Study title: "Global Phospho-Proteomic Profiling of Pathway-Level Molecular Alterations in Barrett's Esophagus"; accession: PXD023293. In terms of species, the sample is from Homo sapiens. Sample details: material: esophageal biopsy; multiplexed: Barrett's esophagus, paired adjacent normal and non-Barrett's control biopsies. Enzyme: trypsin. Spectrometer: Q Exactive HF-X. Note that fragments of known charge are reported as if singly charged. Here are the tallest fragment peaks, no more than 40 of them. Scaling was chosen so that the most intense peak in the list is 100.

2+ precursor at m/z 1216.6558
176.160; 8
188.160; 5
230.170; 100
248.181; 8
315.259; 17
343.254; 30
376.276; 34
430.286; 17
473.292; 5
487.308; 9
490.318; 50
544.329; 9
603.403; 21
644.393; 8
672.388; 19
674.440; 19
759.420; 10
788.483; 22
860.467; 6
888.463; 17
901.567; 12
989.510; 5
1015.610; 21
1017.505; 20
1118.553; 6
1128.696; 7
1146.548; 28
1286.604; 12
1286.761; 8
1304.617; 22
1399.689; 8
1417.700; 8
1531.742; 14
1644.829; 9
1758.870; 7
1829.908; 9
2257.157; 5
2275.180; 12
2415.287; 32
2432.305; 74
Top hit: [+229.1629]-LSGGQSEEEASINLNAINK[+229.1629] (prob. 99%)
Modifications: a TMT 6/10/11-plex tag on the N-terminus and a TMT 6/10/11-plex tag on K19; Cleavages seen: 17 of 18; Protein match: Fructose-bisphosphate aldolase A (ALDOA, P04075); Residues: 271-289; Species: Homo sapiens; Neutral mass: 2431.297 Da; Residues whose order the peaks leave open: A10-S11
Ion assignments: 230.170 -> whole tag; 2432.305 -> p; 490.318 -> y2; 376.276 -> y1; 343.254 -> b1; 1146.548 -> b9; 1304.617 -> b11; 788.483 -> y5; 603.403 -> y3; 1015.610 -> y7; 1017.505 -> b8; 672.388 -> b5; 674.440 -> y4; 888.463 -> b7; 315.259 -> a1; 430.286 -> b2; 1531.742 -> b13; 1286.604 -> b11-18; 901.567 -> y6; 759.420 -> b6; 544.329 -> b4; 487.308 -> b3; 1644.829 -> b14; 1829.908 -> b16; 644.393 -> a5; 1417.700 -> b12; 1286.761 -> y10; 1399.689 -> b12-18; 1758.870 -> b15; 1128.696 -> y8; 860.467 -> a7; 1118.553 -> a9; 473.292 -> y2-17; 989.510 -> a8